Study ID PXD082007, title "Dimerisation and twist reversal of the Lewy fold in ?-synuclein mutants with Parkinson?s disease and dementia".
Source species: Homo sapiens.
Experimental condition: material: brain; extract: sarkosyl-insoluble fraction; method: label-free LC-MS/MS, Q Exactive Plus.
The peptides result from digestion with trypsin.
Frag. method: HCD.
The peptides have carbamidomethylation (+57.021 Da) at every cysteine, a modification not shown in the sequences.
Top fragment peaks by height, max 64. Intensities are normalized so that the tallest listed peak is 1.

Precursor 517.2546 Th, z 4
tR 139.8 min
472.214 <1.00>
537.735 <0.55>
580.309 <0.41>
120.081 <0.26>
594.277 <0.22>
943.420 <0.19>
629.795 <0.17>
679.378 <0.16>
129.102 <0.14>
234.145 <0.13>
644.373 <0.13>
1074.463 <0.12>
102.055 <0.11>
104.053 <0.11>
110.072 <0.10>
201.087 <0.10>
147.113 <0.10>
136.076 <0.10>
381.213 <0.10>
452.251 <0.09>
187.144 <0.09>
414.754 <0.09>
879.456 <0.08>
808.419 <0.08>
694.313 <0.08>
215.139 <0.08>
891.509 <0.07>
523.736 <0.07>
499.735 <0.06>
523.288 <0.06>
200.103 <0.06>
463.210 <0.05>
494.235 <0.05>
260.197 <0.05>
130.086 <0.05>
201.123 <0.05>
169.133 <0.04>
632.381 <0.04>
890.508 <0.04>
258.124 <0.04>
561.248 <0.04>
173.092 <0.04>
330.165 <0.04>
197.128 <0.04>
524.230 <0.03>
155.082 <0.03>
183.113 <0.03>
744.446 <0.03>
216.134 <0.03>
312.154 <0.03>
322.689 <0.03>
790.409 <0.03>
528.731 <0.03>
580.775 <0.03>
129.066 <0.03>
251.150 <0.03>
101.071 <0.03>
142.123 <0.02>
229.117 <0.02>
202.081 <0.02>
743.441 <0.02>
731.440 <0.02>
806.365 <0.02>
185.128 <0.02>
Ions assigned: 147.113: y1 +K | 234.145: y2 +S | 381.213: y3 +F | 452.251: y4 +A | 523.288: y5 +A | 580.309: y6 +G | 679.378: y7 +V | 808.419: y8 +E | 879.456: y9 +A | 943.420: b9 | 472.214: b9++ | 1074.463: b10 +M | 537.735: b10++ | 594.277: b11++ +I | 629.795: b12++ +A | 694.313: b13++ +E | 463.210: b13+++ | 129.102: y1-H2O | 130.086: y1-NH3 | 216.134: y2-H2O | 790.409: y8-H2O | 528.731: b10-H2O++ | 101.071: internal GA-CO | 129.066: internal GA | 173.092: internal AE-CO | 185.128: internal IA | 200.103: internal GAA | 201.087: internal AE | 201.123: internal EV-CO | 229.117: internal EV | 102.055: imm. E | 104.053: imm. M | 110.072: imm. H | 120.081: imm. F
Best match: HGRSTTTSDMIAEVGAAFSK (firm)
Theoretical neutral mass: 2064.9899 Da; Mass error: -0.3 ppm; Matched intensity: 77%; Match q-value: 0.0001; From protein: ATP-dependent (S)-NAD(P)H-hydrate dehydratase (NAXD, Q8IW45); Position in protein: 324-343; Neutral mass: 2064.989 Da; Stretches of unproven order: H1-D9